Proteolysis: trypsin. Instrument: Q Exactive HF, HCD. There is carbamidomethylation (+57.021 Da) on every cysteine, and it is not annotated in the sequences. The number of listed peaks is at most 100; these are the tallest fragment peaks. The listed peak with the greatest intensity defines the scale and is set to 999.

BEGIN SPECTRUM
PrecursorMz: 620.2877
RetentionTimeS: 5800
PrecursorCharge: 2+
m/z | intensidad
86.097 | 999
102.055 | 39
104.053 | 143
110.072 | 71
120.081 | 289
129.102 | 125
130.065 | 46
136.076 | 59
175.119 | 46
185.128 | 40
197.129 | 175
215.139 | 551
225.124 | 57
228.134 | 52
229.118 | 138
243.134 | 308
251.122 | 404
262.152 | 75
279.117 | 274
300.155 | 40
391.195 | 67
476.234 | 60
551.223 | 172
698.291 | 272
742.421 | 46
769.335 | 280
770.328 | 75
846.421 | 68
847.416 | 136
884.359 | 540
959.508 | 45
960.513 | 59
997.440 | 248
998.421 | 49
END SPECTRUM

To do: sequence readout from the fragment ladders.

Neutral precursor mass: 1238.561 Da, from m/z 620.2877 at charge 2+.

Stepping through the y ions from the C-terminus, beginning from water plus a proton (19.018):
y1 175.119: +156.101 = R
y2 262.152: +87.033 = S
y3 391.195: +129.043 = E
y4 551.223: +160.028 = C(+57.02)
y5 698.291: +147.068 = F
y6 769.335: +71.044 = A
y7 884.359: +115.024 = D
y8 997.440: +113.081 = L/I
How far from the last y ion to MH+? 242.13 = a gap consistent with E + L/I, or K + N

Putting the steps together: <242.13>LDAFCESR. This is not a full sequence. L is written for L/I.

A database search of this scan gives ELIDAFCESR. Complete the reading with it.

Gap 242.13 -> EL (242.127)
The whole peptide comes to 1238.560 Da, against 1238.561 measured.

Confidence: 0.99
Labelled peaks:
m/z 86.10: immonium L/I
m/z 102.06: a1+
m/z 120.08: immonium F
m/z 175.12: y1+
m/z 215.14: a2+
m/z 225.12: b2-H2O+
m/z 229.12: ID internal
m/z 243.13: b2+
m/z 262.15: y2+
m/z 300.16: IDA internal
m/z 391.20: y3+
m/z 551.22: y4+
m/z 698.29: y5+
m/z 769.34: y6+
m/z 884.36: y7+
m/z 997.44: y8+